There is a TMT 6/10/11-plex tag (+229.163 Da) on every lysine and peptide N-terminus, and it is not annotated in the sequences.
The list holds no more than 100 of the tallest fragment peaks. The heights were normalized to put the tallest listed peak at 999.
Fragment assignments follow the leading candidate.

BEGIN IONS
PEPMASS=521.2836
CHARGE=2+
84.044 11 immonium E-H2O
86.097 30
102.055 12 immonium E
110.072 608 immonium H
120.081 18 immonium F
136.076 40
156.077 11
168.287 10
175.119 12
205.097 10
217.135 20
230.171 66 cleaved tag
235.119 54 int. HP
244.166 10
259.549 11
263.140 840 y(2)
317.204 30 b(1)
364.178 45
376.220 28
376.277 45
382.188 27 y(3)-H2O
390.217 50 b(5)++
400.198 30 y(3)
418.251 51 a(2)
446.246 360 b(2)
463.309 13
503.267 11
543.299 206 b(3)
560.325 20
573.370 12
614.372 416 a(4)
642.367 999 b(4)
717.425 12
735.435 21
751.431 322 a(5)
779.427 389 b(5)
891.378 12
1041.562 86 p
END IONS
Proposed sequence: SEPVHPF
Probability correct: 90%
PTMs: only the fixed ones; Formula: C46[13C]4H73N10[15N]O13; Calculated mass: 1040.5494 Da; Protein: Prolow-density lipoprotein receptor-related protein 1 (Lrp1, Q91ZX7); Protein positions: 2418-2424; Taxon: Mus musculus; Neutral mass: 1040.553 Da; Peptide ends: one end was not made by the enzyme; Order not fixed by the main ion series: P6-F7

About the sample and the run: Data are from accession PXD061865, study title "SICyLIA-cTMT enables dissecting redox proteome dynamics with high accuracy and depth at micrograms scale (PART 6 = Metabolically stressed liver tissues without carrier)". Organism of origin: Mus musculus. Conditions of this sample: strain: C57BL/6J background; material: liver; tmt channels: wild type and ob/ob mouse livers. The proteins were cleaved with trypsin. Measurements were performed with Orbitrap Fusion Lumos as the instrument. The peak lists were processed by MaxQuant, which moves fragments of known charge to their 1+ m/z.